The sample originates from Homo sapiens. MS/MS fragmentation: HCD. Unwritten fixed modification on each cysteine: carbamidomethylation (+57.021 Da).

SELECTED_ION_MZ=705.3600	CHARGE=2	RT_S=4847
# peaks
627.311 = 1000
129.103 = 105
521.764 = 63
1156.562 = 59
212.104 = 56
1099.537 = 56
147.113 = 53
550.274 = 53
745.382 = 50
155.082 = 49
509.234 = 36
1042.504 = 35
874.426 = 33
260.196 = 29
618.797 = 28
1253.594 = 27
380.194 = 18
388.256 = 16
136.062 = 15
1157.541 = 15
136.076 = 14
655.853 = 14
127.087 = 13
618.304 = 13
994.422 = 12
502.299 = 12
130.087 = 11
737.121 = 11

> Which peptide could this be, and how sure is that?
GVPGGPAENENGALK (very high, 99%)

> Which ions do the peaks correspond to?
627.311 y13++
129.103 a2+
521.764 y10++
1156.562 y12+
212.104 internal PGG
1099.537 y11+
147.113 y1+
550.274 y11++
745.382 y7+
155.082 internal PG
509.234 internal PGGPAE
1042.504 y10+
874.426 y8+
260.196 y2+
618.797 y13-NH3++
380.194 internal PGGPA
388.256 y4+
127.087 internal PG-CO
618.304 y13-H2O++
502.299 y5+
130.087 y1-NH3+

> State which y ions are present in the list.
y1, y2, y4, y5, y7, y8, y10, y11, y12 and y13.